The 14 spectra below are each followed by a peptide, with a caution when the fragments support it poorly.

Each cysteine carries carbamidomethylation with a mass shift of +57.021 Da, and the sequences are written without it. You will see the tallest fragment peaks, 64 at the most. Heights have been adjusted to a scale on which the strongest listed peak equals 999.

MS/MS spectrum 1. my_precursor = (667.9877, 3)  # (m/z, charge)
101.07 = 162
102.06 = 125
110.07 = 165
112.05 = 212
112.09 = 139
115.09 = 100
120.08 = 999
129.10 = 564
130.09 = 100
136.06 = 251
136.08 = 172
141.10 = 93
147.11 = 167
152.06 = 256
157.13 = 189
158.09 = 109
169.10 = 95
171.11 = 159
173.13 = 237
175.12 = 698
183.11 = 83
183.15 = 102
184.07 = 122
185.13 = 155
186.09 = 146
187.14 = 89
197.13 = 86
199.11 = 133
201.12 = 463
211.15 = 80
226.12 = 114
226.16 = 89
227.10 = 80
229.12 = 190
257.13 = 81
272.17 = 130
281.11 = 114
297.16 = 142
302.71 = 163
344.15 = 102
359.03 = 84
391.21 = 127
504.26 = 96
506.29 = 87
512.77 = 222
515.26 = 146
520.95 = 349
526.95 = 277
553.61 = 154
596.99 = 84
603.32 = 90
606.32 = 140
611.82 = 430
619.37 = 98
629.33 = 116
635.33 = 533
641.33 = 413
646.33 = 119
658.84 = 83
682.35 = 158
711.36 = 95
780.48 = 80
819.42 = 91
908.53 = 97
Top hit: DLDLRS[+79.9663]PTPAQGRPNER
How sure: 90%
Calculated monoisotopic mass: 2000.9429 Da | Matched intensity: 35% | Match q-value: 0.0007
Labelled peaks: 175.12 y1, 515.26 y4, 512.77 y9++, 611.82 y11++, 553.61 y14+++, 229.12 b2, 344.15 b3, 158.09 y1-NH3, 711.36 y6-NH3, 504.26 y9-NH3++, 646.33 y12-H3PO4++, 682.35 b6-H3PO4, 201.12 a2, 635.33 precursor-H3PO4+++, 257.13 int AQG, 297.16 int PAQ, 101.07 immonium Q, 102.06 immonium E, 112.09 immonium R-NH3

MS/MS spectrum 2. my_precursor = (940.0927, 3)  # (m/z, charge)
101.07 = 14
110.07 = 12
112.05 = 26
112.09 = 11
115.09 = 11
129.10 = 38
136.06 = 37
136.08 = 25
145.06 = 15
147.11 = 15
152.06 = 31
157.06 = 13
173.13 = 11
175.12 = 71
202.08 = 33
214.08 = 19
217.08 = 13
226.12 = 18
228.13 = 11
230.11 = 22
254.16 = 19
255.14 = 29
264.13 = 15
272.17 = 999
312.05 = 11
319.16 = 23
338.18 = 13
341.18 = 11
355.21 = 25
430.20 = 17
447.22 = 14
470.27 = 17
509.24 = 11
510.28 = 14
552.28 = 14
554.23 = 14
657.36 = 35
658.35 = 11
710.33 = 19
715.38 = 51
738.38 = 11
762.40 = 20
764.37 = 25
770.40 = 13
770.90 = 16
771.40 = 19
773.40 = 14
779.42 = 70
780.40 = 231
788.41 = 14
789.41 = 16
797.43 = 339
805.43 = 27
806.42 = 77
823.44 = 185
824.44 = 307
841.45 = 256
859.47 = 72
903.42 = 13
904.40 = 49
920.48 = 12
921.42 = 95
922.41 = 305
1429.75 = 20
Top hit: GSSNSEADSTQVQPQQRPPS[+79.9663]PLQGDK
How sure: 90%
Calculated monoisotopic mass: 2817.2567 Da | Matched intensity: 9%
Labelled peaks: 147.11 y1, 319.16 y3, 447.22 y4, 657.36 y6, 764.37 y13++, 145.06 b2, 129.10 y1-H2O, 430.20 y4-NH3, 920.48 y9-H3PO4, 1429.75 y13-H3PO4, 715.38 y13-H3PO4++, 779.42 y14-H3PO4++, 214.08 b3-H2O, 101.07 immonium Q, 112.09 immonium R-NH3

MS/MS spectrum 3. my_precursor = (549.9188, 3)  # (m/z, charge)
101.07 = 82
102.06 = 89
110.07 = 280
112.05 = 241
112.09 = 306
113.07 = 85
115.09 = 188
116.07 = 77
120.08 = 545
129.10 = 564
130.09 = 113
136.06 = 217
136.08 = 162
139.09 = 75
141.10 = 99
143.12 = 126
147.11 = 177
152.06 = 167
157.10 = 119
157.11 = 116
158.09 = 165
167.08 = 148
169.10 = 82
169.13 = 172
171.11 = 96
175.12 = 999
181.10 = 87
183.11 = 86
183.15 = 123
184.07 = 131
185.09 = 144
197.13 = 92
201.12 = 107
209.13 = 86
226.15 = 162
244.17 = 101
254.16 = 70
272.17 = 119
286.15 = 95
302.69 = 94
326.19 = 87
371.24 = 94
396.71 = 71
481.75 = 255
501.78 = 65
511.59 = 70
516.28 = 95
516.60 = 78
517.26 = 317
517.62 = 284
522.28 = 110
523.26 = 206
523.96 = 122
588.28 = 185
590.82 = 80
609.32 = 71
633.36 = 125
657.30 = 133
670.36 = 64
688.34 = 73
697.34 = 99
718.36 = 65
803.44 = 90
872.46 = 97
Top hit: RPSGPRPMT[+79.9663]PSNDR
How sure: 75%
Other contenders: RPS[+79.9663]GPRPMTPSNDR (prob. 15%)
Labelled peaks, assuming the first: 175.12 y1, 588.28 y5, 254.16 b2, 326.19 b6++, 157.11 y1-H2O, 158.09 y1-NH3, 697.34 y13-H3PO4++, 633.36 b6-H2O, 481.75 b9-H3PO4++, 688.34 b13-H3PO4++, 517.26 precursor-H3PO4+++, 112.09 immonium R-NH3

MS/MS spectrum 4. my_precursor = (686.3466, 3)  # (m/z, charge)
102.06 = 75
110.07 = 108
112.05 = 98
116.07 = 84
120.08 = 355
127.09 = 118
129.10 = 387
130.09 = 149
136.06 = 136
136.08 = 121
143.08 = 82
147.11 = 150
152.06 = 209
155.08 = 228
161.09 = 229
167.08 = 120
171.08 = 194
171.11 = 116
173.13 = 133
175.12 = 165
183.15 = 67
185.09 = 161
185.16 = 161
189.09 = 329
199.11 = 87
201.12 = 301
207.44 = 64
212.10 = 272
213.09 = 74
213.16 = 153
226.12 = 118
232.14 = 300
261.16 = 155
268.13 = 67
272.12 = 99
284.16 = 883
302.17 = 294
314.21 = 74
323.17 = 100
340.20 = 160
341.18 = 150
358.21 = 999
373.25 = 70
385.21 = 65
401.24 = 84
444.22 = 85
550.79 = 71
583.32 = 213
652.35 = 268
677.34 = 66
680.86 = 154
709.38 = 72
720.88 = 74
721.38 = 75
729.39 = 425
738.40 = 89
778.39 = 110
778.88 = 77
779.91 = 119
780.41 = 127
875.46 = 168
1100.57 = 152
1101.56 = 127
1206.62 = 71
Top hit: TSLVTPGPPGRFPS[+79.9663]PQPNK
How sure: 99%
Calculated monoisotopic mass: 2056.0143 Da | Matched intensity: 68% | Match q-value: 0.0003
Labelled peaks: 147.11 y1, 261.16 y2, 358.21 y3, 583.32 y5, 189.09 b2, 302.17 b3, 401.24 b4, 129.10 y1-H2O, 130.09 y1-NH3, 340.20 y3-H2O, 341.18 y3-NH3, 680.86 y13-H3PO4++, 729.39 y14-H3PO4++, 779.91 y15-H3PO4++, 171.08 b2-H2O, 284.16 b3-H2O, 161.09 a2, 373.25 a4, 127.09 int PG-CO, 155.08 int PG, 171.11 int TP-CO, 173.13 int SL-CO, 185.16 int LV-CO, 199.11 int TP, 201.12 int SL, 212.10 int PN, 213.16 int LV, 226.12 int PQ, 314.21 int LVT, 323.17 int PQP, 120.08 immonium F, 780.41 y15-H3PO4++ 13C

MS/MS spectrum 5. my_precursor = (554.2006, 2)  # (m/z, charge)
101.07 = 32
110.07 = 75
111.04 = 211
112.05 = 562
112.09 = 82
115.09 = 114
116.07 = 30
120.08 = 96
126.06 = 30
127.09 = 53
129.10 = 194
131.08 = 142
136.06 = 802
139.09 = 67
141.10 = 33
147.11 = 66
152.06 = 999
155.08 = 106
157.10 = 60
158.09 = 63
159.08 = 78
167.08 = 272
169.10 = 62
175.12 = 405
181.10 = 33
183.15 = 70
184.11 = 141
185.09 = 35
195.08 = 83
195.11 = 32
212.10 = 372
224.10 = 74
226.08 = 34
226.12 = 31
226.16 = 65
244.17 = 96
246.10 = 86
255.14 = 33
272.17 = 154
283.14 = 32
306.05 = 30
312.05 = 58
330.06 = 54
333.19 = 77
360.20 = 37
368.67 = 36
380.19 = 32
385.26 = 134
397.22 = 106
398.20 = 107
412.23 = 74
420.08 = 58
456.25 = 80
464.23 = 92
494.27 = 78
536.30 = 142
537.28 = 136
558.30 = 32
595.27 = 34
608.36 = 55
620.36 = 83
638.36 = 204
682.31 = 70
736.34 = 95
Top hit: NGSS[+79.9663]SMMGTR
How sure: 60%
Other contenders: NGS[+79.9663]SSMMGTR (prob. 25%)
Labelled peaks, assuming the first: 175.12 y1, 333.19 y3, 464.23 y4, 595.27 y5, 682.31 y6, 158.09 y1-NH3, 112.09 immonium R-NH3

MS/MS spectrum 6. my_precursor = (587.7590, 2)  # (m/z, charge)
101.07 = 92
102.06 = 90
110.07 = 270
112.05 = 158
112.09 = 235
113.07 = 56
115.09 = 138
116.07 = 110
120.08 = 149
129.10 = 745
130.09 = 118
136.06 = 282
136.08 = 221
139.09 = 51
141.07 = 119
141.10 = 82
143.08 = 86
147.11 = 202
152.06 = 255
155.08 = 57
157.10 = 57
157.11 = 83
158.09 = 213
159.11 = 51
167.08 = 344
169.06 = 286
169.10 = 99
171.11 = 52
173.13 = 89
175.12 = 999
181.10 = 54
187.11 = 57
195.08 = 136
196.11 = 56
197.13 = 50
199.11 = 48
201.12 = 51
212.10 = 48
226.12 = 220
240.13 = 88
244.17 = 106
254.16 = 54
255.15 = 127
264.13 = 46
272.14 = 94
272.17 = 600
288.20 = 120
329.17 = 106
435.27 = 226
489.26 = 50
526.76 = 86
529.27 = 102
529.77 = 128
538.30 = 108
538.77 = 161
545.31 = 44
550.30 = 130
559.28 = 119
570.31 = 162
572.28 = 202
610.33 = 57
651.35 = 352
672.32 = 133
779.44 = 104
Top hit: [+42.0106]-S[+79.9663]GEKTDFIR
How sure: 99%
Calculated monoisotopic mass: 1173.5067 Da | Matched intensity: 31% | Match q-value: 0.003
Labelled peaks: 175.12 y1, 288.20 y2, 435.27 y3, 550.30 y4, 651.35 y5, 779.44 y6, 157.11 y1-H2O, 158.09 y1-NH3, 169.06 b2-H3PO4, 538.77 precursor-H3PO4++, 102.06 immonium E, 112.09 immonium R-NH3, 120.08 immonium F

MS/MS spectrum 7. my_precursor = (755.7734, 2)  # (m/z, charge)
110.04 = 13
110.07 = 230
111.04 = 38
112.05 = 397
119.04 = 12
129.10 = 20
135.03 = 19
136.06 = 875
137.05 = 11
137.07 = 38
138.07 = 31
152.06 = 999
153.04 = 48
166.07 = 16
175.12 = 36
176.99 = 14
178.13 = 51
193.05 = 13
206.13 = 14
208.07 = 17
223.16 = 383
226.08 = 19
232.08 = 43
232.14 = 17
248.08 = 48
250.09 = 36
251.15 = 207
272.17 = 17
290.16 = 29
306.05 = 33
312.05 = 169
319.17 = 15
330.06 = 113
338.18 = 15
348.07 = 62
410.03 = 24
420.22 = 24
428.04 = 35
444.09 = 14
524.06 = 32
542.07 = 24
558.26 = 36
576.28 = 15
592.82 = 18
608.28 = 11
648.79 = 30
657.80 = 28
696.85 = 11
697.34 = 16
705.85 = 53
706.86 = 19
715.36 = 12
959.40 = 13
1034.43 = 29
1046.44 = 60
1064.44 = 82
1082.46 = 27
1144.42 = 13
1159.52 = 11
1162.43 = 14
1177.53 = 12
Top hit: HISS[+79.9663]NSMS[+79.9663]STSGR
How sure: 35%
Other contenders: HISS[+79.9663]NSMSS[+79.9663]TSGR (prob. 30%); HISSNS[+79.9663]MS[+79.9663]STSGR (prob. 10%); HISSNS[+79.9663]MSS[+79.9663]TSGR (prob. 5%)
Labelled peaks, assuming the first: 175.12 y1, 232.14 y2, 319.17 y3, 420.22 y4, 251.15 b2, 338.18 b3, 576.28 y6-H3PO4, 608.28 b6-H3PO4, 223.16 a2, 110.07 immonium H

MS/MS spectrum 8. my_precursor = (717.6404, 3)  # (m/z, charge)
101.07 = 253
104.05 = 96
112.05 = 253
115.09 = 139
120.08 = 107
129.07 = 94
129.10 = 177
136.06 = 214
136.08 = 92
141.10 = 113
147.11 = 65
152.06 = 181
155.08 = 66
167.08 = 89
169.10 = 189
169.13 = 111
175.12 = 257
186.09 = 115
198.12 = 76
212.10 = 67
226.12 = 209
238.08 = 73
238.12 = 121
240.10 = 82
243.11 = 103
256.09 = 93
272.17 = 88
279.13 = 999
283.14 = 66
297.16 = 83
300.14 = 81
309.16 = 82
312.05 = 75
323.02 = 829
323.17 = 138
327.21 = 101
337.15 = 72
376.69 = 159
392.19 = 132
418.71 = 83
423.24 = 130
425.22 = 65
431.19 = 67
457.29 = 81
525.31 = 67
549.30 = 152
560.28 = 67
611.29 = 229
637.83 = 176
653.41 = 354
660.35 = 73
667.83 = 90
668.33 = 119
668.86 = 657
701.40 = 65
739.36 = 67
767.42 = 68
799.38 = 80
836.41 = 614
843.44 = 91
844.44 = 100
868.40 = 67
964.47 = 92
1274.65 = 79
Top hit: MSVSS[+79.9663]TSGQGGQQPQGMFTR
How sure: 25%
Other contenders: MSVS[+79.9663]STSGQGGQQPQGMFTR (prob. 20%); MS[+79.9663]VSSTSGQGGQQPQGMFTR (prob. 15%); MSVSSTS[+79.9663]GQGGQQPQGMFTR (prob. 15%)
Labelled peaks, assuming the first: 175.12 y1, 423.24 y3, 611.29 y5, 739.36 y6, 836.41 y7, 418.71 y7++, 964.47 y8, 868.40 y17-H3PO4++, 300.14 b3-H2O, 101.07 immonium Q, 104.05 immonium M, 120.08 immonium F

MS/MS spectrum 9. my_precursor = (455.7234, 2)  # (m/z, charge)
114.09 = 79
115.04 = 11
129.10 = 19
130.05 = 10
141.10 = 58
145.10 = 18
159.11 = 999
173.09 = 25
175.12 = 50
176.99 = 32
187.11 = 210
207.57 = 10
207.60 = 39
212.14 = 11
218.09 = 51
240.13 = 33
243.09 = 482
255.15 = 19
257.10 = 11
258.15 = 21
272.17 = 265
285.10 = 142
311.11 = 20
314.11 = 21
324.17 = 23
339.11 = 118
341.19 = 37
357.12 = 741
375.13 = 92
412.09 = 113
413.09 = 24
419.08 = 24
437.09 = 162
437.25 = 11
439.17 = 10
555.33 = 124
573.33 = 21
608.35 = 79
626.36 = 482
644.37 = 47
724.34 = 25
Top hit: SVATLS[+79.9663]PR
How sure: 95%
Other contenders: SVAT[+79.9663]LSPR (prob. 5%)
Calculated monoisotopic mass: 909.4321 Da | Matched intensity: 49% | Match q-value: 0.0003
Labelled peaks, assuming the first: 175.12 y1, 272.17 y2, 439.17 y3, 724.34 y6, 187.11 b2, 258.15 b3, 255.15 y2-NH3, 341.19 y3-H3PO4, 555.33 y5-H3PO4, 626.36 y6-H3PO4, 240.13 b3-H2O, 159.11 a2, 145.10 int AT-CO, 173.09 int AT

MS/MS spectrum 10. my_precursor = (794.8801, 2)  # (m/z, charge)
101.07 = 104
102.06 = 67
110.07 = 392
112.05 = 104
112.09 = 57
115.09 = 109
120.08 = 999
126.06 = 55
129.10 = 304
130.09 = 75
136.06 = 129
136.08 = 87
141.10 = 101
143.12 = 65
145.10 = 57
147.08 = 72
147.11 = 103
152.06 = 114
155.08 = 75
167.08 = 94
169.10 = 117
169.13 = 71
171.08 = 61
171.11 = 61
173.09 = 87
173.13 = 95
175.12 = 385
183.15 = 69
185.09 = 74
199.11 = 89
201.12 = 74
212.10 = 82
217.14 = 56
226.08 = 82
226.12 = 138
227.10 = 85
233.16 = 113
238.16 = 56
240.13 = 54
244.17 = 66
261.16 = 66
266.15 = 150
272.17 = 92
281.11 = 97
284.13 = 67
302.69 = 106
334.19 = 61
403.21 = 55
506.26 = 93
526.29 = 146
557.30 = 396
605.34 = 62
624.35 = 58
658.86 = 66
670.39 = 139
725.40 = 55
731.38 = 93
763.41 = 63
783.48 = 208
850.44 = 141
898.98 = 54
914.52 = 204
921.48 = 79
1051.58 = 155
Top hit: SSS[+79.9663]PVHMLIPSPTR
How sure: 80%
Other contenders: S[+79.9663]SSPVHMLIPSPTR (prob. 15%)
Labelled peaks, assuming the first: 175.12 y1, 557.30 y5, 670.39 y6, 783.48 y7, 914.52 y8, 1051.58 y9, 526.29 y9++, 624.35 y11++, 658.86 y12-H3PO4++, 147.08 a2, 334.19 int PVH, 110.07 immonium H, 112.09 immonium R-NH3

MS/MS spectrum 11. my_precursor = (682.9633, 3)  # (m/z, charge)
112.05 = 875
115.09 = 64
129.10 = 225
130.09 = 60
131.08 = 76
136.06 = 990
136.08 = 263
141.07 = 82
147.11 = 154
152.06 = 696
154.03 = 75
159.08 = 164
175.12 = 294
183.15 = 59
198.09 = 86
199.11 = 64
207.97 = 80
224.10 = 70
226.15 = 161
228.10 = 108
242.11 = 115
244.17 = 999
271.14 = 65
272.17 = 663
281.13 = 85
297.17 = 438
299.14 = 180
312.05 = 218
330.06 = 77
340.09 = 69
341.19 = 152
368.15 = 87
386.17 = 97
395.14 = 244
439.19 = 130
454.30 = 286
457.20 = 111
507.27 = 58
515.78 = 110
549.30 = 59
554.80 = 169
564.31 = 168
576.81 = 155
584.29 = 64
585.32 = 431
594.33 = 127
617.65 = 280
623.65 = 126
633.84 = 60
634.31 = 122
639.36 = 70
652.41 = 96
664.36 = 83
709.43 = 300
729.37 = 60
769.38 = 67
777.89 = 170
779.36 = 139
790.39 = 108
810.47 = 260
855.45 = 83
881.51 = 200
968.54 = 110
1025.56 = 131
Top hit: GRT[+79.9663]PPGASDSYVPSRS[+79.9663]PR
How sure: 85%
Calculated monoisotopic mass: 2045.8721 Da | Matched intensity: 21%
Labelled peaks: 175.12 y1, 272.17 y2, 779.36 y6, 395.14 b3, 341.19 y3-H3PO4, 515.78 y9-H3PO4++, 729.37 y14-H3PO4++, 777.89 y15-H3PO4++, 297.17 b3-H3PO4, 634.31 b13-H3PO4++, 136.08 immonium Y

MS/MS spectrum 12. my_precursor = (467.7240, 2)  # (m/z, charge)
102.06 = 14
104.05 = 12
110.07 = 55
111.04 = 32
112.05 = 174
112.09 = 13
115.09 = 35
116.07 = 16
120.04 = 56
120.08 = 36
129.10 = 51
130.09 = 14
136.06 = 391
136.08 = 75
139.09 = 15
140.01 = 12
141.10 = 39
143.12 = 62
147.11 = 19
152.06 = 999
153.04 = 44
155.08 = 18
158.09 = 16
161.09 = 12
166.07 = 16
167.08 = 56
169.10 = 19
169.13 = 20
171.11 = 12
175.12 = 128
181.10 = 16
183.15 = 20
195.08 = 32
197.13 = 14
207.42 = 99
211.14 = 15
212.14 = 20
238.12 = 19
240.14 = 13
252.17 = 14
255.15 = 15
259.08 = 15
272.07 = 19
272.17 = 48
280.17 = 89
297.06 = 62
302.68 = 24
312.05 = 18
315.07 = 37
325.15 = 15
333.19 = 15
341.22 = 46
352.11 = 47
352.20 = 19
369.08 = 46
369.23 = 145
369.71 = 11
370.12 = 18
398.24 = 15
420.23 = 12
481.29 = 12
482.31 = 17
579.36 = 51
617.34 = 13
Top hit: TSS[+79.9663]PLPPR
How sure: 55%
Other contenders: TS[+79.9663]SPLPPR (prob. 25%); T[+79.9663]SSPLPPR (prob. 5%)
Labelled peaks, assuming the first: 175.12 y1, 272.17 y2, 369.23 y3, 482.31 y4, 579.36 y5, 158.09 y1-NH3, 255.15 y2-NH3, 352.20 y3-NH3, 161.09 a2, 112.09 immonium R-NH3

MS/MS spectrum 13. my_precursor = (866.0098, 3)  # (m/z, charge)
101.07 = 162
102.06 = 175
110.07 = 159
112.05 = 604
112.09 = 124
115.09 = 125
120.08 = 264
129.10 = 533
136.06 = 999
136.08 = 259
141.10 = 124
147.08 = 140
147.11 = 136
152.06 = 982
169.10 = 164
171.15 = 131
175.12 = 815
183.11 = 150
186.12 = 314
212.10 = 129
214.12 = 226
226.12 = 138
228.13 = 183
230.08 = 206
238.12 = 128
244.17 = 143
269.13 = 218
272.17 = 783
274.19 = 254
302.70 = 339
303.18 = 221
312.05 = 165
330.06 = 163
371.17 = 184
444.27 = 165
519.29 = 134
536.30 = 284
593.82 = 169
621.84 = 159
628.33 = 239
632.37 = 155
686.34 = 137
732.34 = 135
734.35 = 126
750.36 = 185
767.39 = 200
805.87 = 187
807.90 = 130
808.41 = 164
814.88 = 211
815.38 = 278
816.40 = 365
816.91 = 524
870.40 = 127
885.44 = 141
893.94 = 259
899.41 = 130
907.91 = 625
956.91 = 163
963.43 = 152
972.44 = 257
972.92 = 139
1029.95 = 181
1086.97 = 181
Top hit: AGVNDEGEEEDS[+79.9663]DS[+79.9663]DRVLSSAVR
How sure: 90%
Calculated monoisotopic mass: 2595.0011 Da | Matched intensity: 16% | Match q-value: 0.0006
Labelled peaks: 175.12 y1, 274.19 y2, 519.29 y5, 632.37 y6, 444.27 y8++, 228.13 b3, 536.30 y10-H3PO4++, 593.82 y11-H3PO4++, 101.07 a2, 102.06 immonium E, 112.09 immonium R-NH3

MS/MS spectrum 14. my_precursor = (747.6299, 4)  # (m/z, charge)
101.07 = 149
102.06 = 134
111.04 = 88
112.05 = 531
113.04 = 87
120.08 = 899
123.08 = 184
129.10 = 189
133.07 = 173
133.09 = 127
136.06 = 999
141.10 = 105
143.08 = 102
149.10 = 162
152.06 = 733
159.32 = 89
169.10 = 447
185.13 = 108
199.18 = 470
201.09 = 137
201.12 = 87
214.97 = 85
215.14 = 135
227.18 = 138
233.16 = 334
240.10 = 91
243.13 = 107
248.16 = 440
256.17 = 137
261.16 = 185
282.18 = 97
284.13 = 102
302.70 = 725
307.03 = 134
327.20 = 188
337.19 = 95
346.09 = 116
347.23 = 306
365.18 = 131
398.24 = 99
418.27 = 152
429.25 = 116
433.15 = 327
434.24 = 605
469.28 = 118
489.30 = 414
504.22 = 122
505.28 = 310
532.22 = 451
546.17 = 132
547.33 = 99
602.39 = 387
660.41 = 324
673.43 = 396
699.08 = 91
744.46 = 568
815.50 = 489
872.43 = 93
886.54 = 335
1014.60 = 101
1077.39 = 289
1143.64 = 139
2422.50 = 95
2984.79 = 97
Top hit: LIPS[+79.9663]PAVAEDDDPALFLEQAAAALAAVTK
How sure: 90%
Calculated monoisotopic mass: 2986.4940 Da | Matched intensity: 48% | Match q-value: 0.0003
Labelled peaks: 248.16 y2, 347.23 y3, 418.27 y4, 489.30 y5, 602.39 y6, 673.43 y7, 744.46 y8, 815.50 y9, 886.54 y10, 1014.60 y11, 1143.64 y12, 227.18 b2, 129.10 y1-H2O, 201.12 y4-NH3++, 660.41 b7-H3PO4, 199.18 a2, 256.17 int AAL, 282.18 int PAL, 284.13 int DPA, 327.20 int AAAL, 346.09 int DDD, 429.25 int PALF, 433.15 int PS[+79.9663]PA, 532.22 int PS[+79.9663]PAV, 101.07 immonium Q, 102.06 immonium E, 120.08 immonium F

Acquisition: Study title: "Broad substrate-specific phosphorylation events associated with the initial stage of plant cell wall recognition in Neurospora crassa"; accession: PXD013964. Material from Neurospora crassa was analysed. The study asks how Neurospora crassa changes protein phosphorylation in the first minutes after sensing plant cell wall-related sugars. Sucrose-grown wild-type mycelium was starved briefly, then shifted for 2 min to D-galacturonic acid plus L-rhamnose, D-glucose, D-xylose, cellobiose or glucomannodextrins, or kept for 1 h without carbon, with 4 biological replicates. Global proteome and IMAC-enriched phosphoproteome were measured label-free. Peptides were generated by digestion with trypsin. Instrument of acquisition: Q Exactive.